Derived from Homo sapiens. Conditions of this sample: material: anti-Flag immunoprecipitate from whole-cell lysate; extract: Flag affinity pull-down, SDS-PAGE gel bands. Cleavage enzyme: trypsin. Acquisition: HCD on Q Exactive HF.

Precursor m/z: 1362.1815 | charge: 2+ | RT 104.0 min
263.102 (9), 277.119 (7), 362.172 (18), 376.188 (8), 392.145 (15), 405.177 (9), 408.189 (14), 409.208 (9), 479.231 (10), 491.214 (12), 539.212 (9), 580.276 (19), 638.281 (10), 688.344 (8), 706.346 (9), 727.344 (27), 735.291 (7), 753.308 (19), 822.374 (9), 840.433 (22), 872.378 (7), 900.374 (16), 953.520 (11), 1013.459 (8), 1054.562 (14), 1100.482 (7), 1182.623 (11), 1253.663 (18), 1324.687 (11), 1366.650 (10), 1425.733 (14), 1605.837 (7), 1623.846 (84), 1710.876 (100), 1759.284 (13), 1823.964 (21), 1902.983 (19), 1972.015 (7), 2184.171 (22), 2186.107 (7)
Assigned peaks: 408.189 (y3+ +C(pam)SK), 479.231 (y4+ +A), 580.276 (y5+ +T), 727.344 (y6+ +F), 840.433 (y7+ +L), 953.520 (y8+ +L), 1054.562 (y9+ +T), 1182.623 (y10+ +Q), 1253.663 (y11+ +A), 1324.687 (y12+ +A), 1425.733 (y13+ +T), 1623.846 (y15+ +PT), 1710.876 (y16+ +S), 1823.964 (y17+ +I), 263.102 (b2+ +FD), 362.172 (b3+ +V), 638.281 (b5+ +FE), 753.308 (b6+ +D), 900.374 (b7+ +F), 1013.459 (b8+ +I), 1100.482 (b9+ +S), 1605.837 (y15-H2O+), 735.291 (b6-H2O+), 872.378 (a7+), 277.119 (int FE), 376.188 (int VFE), 392.145 (int FED), 491.214 (int DVFE), 539.212 (int FEDF)
Ranking:
1) FDVFEDFISPTTAAQTLLFTAC(pam)SK [medium]
Neutral mass: 2722.348 Da